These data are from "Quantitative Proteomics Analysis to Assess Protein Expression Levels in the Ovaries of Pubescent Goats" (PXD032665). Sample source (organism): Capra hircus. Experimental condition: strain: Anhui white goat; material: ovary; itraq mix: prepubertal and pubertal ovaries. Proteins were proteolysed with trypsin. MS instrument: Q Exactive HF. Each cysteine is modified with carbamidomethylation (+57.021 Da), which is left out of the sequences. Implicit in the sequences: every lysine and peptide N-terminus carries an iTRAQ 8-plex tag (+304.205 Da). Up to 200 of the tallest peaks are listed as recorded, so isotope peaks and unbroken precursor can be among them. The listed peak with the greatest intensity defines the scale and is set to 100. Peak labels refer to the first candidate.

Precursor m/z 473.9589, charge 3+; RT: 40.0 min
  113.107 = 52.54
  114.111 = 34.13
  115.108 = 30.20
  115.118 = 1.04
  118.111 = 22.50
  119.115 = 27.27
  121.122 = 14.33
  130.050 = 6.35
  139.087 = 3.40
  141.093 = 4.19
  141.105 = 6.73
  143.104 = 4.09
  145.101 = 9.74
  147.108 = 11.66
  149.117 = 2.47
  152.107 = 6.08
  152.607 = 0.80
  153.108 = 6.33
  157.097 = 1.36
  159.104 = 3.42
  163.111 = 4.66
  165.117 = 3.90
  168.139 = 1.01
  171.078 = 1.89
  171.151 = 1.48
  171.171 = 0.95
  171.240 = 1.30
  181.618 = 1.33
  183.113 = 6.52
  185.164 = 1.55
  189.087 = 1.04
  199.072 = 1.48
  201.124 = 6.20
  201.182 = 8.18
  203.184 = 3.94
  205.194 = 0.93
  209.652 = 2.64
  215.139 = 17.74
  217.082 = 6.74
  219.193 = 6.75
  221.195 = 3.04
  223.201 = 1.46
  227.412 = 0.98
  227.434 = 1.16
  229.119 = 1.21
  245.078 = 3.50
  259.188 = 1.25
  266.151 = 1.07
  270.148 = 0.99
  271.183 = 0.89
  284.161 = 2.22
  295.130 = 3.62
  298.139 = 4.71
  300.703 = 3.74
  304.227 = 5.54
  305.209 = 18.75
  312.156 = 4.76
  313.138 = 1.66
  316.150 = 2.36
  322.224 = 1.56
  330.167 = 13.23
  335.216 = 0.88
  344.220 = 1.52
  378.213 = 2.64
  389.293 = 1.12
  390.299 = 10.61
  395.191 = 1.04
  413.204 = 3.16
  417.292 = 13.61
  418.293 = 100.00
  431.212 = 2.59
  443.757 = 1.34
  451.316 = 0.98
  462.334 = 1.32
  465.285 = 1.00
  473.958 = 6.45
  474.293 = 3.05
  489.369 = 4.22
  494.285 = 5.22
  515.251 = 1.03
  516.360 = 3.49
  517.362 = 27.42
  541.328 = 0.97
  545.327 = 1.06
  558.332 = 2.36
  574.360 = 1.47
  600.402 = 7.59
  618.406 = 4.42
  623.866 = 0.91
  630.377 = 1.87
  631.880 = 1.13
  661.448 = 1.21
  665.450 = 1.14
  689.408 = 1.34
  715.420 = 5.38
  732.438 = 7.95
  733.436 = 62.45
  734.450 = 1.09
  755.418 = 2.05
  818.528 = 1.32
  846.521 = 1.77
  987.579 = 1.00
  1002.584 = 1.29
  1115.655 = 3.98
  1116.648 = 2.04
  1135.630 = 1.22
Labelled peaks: y1 +K (451.316), y3 +TY (715.420), y6 +VTS (1002.584), b1 +I (418.293), b2 +V (517.362), b3 +T (618.406), b3-H2O (600.402), a1 (390.299), a2 (489.369), p+++ (473.958), tag ion (305.209), reporter (113.107), reporter (114.111), reporter (115.108), reporter (115.118), reporter (118.111), reporter (119.115), reporter (121.122), p+++ iso1 (474.293)
First choice: IVTSTYK
Estimated confidence: 65%
Close rivals: none found
Precursor neutral mass: 1418.855 Da